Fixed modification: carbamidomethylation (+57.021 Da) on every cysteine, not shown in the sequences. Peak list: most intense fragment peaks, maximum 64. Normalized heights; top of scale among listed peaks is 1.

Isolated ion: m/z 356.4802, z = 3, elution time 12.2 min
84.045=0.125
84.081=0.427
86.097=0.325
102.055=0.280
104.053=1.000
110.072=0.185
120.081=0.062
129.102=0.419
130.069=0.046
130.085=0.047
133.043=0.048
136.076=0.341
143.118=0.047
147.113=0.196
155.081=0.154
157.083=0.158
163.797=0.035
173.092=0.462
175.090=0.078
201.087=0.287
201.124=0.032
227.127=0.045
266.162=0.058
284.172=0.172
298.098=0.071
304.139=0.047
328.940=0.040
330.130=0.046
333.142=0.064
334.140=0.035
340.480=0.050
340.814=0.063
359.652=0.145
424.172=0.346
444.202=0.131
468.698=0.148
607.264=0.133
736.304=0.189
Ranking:
1. MAEEYCHK | 99%
PTMs: only the fixed ones
Residues the ladder does not order: A2-E3
Peak assignments:
104.053 M immonium
173.092 int. AE-28
84.081 K-17 immonium
129.102 y1-18
424.172 y6-18^2+
136.076 Y immonium
201.087 int. AE
102.055 E immonium
147.113 y1
736.304 y5
110.072 H immonium
284.172 y2
468.698 y7^2+
359.652 y5-18^2+
607.264 y4
444.202 y3
84.045 E-18 immonium
175.090 a2
298.098 int. CH
266.162 y2-18
133.043 C(cam) immonium
130.085 y1-17
304.139 y4^2+
330.130 int. AEE

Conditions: The sample was obtained from Homo sapiens. Experimental condition: material: peripheral blood mononuclear cell nuclear extract; treatment: none (nuclear proteome); extract: nuclear extract, FASP digest; method: label-free, SAX fractionation; fraction: SAX pH 4. The protease used was trypsin. Fragmentation method: HCD.